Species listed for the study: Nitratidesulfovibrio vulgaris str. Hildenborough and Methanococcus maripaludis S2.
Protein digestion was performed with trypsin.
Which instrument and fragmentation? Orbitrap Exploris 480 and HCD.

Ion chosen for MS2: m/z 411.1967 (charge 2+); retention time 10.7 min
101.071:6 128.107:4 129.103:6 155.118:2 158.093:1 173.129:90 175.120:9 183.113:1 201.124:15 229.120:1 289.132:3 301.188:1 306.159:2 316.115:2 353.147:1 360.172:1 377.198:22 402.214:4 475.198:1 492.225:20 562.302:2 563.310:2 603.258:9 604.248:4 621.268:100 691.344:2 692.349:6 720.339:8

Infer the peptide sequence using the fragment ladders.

The neutral mass of the precursor (m/z 411.1967, 2+) is 820.379 Da.

The y series goes from the C-terminus, and its starting value is water plus a proton (19.018):
y1 175.120: +156.102 = R
y2 306.159: +131.039 = M
y3 377.198: +71.039 = A
y4 492.225: +115.027 = D
y5 621.268: +129.043 = E
y6 720.339: +99.071 = V
Spacing between the final y ion and MH+: 101.05 = T

Peptide match TVEDAMR; calc. mass 820.375 Da.

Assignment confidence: 0.99
What each peak is: y1 +R at 175.120 | y2 +M at 306.159 | y3 +A at 377.198 | y4 +D at 492.225 | y5 +E at 621.268 | y6 +V at 720.339 | b2 +TV at 201.124 | y1-NH3 at 158.093 | y2-NH3 at 289.132 | y3-NH3 at 360.172 | y4-NH3 at 475.198 | y5-H2O at 603.258 | b2-H2O at 183.113 | a2 at 173.129 | int(VE) at 229.120 | int(EDA) at 316.115